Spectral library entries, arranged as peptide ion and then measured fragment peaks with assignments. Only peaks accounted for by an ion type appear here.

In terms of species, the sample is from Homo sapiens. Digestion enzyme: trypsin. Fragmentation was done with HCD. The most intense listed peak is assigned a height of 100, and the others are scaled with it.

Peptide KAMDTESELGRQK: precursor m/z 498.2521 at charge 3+
1162.56: 12 [y10]
946.49: 11 [y8]
892.37: 10 [b8]
817.45: 51 [y7]
763.33: 11 [b7]
745.31: 10 [b7-H2O]
730.42: 23 [y6]
682.83: 38 [y12++]
676.29: 13 [b6]
647.31: 19 [y11++]
601.38: 70 [y5]
581.79: 14 [y10++]
547.25: 13 [b5]
529.24: 13 [b5-H2O]
524.28: 15 [y9++]
492.58: 26 [precursor-NH3+++]
488.29: 81 [y4]
471.27: 11 [y4-NH3]
446.21: 9 [b4]
409.23: 16 [y7++]
301.19: 23 [y5++]
217.08: 15 [internal-DT]
199.07: 14 [internal-DT-H2O]
189.09: 14 [internal-DT-CO]
183.11: 11 [b2-NH3]
147.11: 14 [y1]
130.09: 11 [y1-NH3]
129.10: 100 [y1-H2O]
104.05: 11 [Imm-M]
102.06: 74 [Imm-E]
101.11: 12 [a1]
Reliability: 99%

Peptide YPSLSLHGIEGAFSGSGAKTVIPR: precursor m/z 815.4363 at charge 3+
1219.68: 16 [y12]
1092.60: 42 [y22++]
1072.61: 79 [y11]
993.03: 43 [y20++ isotope]
992.54: 22 [y20++]
985.58: 42 [y10]
928.56: 18 [y9]
892.98: 85 [y18++ isotope]
892.47: 61 [y18++]
841.53: 21 [y8]
823.95: 51 [y17++]
809.43: 51 [precursor-H2O+++]
761.09: 100 [y23+++]
713.47: 23 [y6]
585.37: 63 [y5]
536.81: 20 [y11++]
493.30: 18 [y10++]
272.17: 42 [y2]
261.12: 17 [b2]
233.13: 15 [a2]
201.12: 38 [internal-SL]
173.13: 15 [internal-SL-CO]
136.08: 68 [Imm-Y]
120.08: 50 [Imm-F]
110.07: 69 [Imm-H]
Reliability: 99%

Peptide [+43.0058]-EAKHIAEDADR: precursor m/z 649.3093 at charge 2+
926.43: 42 [y8]
789.37: 72 [y7]
676.29: 100 [y6]
605.25: 15 [y5]
527.77: 4 [y9++]
509.25: 7 [b4]
492.22: 7 [b4-NH3]
491.24: 5 [b4-H2O]
481.25: 4 [a4]
476.21: 13 [y4]
463.72: 25 [y8++]
372.19: 11 [b3]
361.18: 35 [y3]
355.16: 4 [b3-NH3]
354.18: 5 [b3-H2O]
290.15: 4 [y2]
273.12: 4 [y2-NH3]
251.15: 14 [internal-HI]
223.15: 21 [internal-HI-CO]
201.09: 4 [internal-AE]
183.08: 4 [internal-AE-H2O]
175.12: 50 [y1]
173.09: 6 [internal-AE-CO]
158.09: 5 [y1-NH3]
110.07: 55 [Imm-H]
Reliability: 98%